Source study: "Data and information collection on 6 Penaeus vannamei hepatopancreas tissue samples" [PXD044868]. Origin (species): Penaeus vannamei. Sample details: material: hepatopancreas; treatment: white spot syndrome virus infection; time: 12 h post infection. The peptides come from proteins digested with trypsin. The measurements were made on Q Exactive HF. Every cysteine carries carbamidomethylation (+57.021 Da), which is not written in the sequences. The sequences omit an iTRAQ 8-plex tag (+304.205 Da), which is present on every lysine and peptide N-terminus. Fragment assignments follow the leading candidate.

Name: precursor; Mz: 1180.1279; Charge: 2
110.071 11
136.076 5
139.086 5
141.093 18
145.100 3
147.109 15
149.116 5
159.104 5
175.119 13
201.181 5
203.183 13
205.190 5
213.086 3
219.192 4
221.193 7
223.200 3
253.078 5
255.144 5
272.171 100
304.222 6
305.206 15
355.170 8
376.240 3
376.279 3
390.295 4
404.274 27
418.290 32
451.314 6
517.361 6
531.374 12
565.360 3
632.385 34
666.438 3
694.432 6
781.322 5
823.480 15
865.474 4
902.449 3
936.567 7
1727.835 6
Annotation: [(175.119, "y1"), (272.171, "y2"), (1727.835, "y15"), (404.274, "b1"), (517.361, "b2"), (632.385, "b3"), (255.144, "y2-NH3"), (376.279, "a1"), (213.086, "internal-DP")]
Sequences that fit:
1. VLDPDELLSFTQNVPDPR (0.75)
Observed mass: 2358.241 Da